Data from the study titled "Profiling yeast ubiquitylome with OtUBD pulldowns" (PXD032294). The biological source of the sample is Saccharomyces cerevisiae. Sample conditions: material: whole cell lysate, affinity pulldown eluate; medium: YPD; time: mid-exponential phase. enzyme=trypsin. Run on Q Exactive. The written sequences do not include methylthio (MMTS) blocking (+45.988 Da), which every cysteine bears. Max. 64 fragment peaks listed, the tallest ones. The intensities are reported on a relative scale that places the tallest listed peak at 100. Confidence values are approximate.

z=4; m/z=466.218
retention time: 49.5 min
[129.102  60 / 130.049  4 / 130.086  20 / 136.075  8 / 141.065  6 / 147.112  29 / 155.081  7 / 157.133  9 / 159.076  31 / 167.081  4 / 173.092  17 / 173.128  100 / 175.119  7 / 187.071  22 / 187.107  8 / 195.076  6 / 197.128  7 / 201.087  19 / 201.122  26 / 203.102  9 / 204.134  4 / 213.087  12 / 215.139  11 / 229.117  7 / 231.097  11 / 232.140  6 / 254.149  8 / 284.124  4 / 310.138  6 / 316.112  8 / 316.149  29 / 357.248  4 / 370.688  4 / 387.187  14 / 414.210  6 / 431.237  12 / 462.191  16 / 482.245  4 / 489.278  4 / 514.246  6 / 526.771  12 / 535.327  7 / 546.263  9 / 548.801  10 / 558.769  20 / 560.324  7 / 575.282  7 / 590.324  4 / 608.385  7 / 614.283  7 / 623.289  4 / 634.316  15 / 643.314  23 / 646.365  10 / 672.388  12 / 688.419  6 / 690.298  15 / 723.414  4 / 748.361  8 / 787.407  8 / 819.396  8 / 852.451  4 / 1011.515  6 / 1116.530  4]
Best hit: SLDAETEAEEDHM[Oxidation]LKK
How sure: 99%
Monoisotopic mass: 1860.8411 Da | Bond coverage: 9 of 15 | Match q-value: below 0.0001 | From protein: DNA-directed RNA polymerase II subunit RPB1 (RPO21, P04050) | Organism: Saccharomyces cerevisiae | Neutral mass: 1860.843 Da
Fragment matches: y1 +K = 147.11 | y4 +M[Oxidation]LK = 535.33 | y5 +H = 672.39 | y6 +D = 787.41 | y9 +AEE = 1116.53 | y9(2+) = 558.77 | y10(2+) +E = 623.29 | b2 +SL = 201.12 | b3 +D = 316.15 | b4 +A = 387.19 | y1-18 = 129.10 | y1-17 = 130.09 | y5-64 = 608.39 | y6-64 = 723.41 | y7-64 = 852.45 | y8-18(2+) = 514.25 | y9-64(2+) = 526.77 | y10-18(2+) = 614.28 | a2 = 173.13 | int DAE = 316.11